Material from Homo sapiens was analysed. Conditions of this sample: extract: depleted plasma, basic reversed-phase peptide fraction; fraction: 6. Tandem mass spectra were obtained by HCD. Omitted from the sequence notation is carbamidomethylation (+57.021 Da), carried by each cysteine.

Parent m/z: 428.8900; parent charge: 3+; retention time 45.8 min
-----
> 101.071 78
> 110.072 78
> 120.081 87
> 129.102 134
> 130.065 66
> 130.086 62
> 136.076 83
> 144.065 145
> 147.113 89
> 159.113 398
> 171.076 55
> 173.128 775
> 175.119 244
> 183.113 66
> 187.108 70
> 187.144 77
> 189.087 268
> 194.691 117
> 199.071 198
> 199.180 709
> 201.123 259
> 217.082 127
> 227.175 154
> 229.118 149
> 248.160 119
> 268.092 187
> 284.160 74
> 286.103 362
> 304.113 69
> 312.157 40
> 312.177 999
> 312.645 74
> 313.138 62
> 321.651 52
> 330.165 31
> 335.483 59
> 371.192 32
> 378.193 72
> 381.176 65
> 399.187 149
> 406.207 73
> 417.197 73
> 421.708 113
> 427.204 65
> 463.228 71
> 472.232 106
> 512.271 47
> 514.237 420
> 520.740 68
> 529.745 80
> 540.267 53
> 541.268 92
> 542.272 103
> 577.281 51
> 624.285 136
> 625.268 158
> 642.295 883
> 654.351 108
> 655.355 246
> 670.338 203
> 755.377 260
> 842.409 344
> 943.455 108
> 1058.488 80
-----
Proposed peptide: LLDTSIQSDHR
Posterior probability: 0.99
Competing matches: none
Formula: C53H89N17O20
Monoisotopic mass: 1283.6470 Da
Error: +0.9 ppm
Source protein: Proprotein convertase subtilisin/kexin type 9 (PCSK9, Q8NBP7)
Location: 184-194
Observed mass: 1283.648 Da
Order taken from the database: none
Explained peaks:
ion	m/z
immonium Q	101.071
immonium H	110.072
TS-H2O internal	171.076
SI-CO internal	173.128
y(1)	175.119
SI-H2O internal	183.113
TS internal	189.087
DT-H2O internal	199.071
a(2)	199.180
SI internal	201.123
DT internal	217.082
b(2)	227.175
LD internal	229.118
DTS-H2O internal	286.103
DTS internal	304.113
LDT-H2O internal	312.157
y(2)	312.177
y(5)-H2O^2	312.645
y(5)-NH3^2	313.138
y(5)^2	321.651
LDT internal	330.165
y(6)^2	378.193
LDTS internal	417.197
y(7)^2	421.708
y(3)	427.204
y(8)-H2O^2	463.228
y(8)^2	472.232
b(5)-H2O	512.271
y(4)	514.237
y(9)-H2O^2	520.740
y(9)^2	529.745
y(10)-H2O^2	577.281
y(5)-H2O	624.285
y(5)-NH3	625.268
y(5)	642.295
y(6)	755.377
y(7)	842.409
y(8)	943.455
y(9)	1058.488